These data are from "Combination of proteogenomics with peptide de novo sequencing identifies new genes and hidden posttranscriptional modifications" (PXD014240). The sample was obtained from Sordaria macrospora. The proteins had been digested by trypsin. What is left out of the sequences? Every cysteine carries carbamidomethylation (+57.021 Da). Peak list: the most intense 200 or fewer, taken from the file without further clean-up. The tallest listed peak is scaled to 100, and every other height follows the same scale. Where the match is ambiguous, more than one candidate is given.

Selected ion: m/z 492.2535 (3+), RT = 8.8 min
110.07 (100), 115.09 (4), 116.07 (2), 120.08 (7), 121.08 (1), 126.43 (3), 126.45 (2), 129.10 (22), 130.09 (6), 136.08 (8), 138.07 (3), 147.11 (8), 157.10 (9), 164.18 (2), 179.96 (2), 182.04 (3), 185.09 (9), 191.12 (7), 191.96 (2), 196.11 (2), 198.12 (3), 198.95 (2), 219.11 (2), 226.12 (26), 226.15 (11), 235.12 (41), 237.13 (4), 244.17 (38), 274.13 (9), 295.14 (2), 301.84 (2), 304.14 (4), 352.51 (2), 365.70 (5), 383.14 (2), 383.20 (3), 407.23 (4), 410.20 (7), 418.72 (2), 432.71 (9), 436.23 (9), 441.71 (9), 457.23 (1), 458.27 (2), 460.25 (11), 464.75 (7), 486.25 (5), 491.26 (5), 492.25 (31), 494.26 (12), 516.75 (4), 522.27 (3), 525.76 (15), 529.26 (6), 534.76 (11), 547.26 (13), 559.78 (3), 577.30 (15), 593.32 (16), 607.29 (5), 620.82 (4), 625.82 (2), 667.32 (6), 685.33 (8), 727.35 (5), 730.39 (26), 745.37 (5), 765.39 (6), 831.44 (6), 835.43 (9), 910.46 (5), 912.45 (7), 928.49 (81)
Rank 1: HPSPQPTHVSYPK
Confidence: confident, 99%
PTMs: none
Explained intensity: 67%
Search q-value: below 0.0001
Source protein: NAD-specific glutamate dehydrogenase (SMACR_01896, A0A8S8ZTD9)
Species: Sordaria macrospora
Residues whose order the peaks leave open: H1-P2, P4-Q5
Peak identities: 129.10 y1-18, 130.09 y1-17, 136.08 immonium Y, 147.11 y1, 157.10 int PS-28, 185.09 int PS, 198.12 int PQ-28, 226.12 int PQ, 226.15 y2-18, 235.12 b2, 237.13 int HV, 244.17 y2, 304.14 b3-18, 365.70 y6^2, 407.23 y3, 410.20 int PSPQ, 432.71 b8-18^2, 441.71 b8^2, 464.75 y8^2, 486.25 parent-18^3, 492.25 parent^3, 494.26 y4, 522.27 int PTHVS, 525.76 b10-18^2, 534.76 b10^2, 547.26 b5, 577.30 y10^2, 593.32 y5, 607.29 b11-18^2, 620.82 y11^2, 685.33 int PTHVSY, 727.35 b7-18, 730.39 y6, 745.37 b7, 831.44 y7, 928.49 y8